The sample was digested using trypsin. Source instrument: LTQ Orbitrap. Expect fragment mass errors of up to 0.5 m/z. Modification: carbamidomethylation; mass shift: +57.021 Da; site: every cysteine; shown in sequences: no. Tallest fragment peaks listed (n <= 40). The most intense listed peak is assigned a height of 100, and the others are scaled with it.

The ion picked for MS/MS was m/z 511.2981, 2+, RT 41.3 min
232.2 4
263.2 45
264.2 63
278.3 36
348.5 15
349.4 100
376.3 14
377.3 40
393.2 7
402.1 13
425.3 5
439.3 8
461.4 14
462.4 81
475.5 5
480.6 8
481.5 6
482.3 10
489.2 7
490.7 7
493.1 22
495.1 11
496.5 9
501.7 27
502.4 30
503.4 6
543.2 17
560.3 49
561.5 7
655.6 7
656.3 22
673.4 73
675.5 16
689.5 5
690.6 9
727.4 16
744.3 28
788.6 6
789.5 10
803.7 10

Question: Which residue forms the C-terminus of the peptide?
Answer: Arginine, symbol R.

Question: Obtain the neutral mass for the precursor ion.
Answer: 1020.582 Da, from (m/z − 1.00728) × 2.

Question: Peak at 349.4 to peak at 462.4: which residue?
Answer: The gap comes to 113.0. The residue that fits is leucine or isoleucine (L/I), residue mass 113.1.

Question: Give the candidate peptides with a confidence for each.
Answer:
* AFQNVIAPR(+6) (0.99)

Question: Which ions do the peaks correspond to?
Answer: [(278.3, "y2"), (349.4, "y3"), (461.4, "b4"), (462.4, "y4"), (502.4, "p-H2O++"), (560.3, "b5"), (655.6, "b6-H2O"), (673.4, "b6"), (675.5, "y6"), (727.4, "b7-NH3"), (744.3, "b7"), (803.7, "y7")]

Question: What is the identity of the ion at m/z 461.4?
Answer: m/z 461.4 is labelled b4, which refers to the first 4 residues (AFQN), charge 1+.